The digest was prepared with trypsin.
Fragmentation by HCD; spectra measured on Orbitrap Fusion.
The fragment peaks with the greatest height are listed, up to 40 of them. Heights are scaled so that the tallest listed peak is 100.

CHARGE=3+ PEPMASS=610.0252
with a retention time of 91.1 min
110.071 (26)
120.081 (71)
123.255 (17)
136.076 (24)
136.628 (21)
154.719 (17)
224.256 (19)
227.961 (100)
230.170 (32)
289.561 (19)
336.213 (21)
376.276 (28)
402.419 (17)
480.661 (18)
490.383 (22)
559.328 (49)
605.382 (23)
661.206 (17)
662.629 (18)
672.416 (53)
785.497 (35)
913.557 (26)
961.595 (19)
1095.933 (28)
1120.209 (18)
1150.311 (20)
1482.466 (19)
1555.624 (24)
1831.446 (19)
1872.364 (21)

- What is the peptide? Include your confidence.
  (tmt)-LSEILQFYQTK(tmt)
P(correct): 99%

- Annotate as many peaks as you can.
  immonium F (120.081) | immonium Y (136.076) | tag ion (230.170) | y1 (376.276) | b3 (559.328) | y3 (605.382) | b4 (672.416) | b5 (785.497) | b6 (913.557)

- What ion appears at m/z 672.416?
  The signal at m/z 672.416 corresponds to b4, namely the first 4 residues (LSEI), charge 1+.

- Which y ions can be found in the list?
  y1 and y3.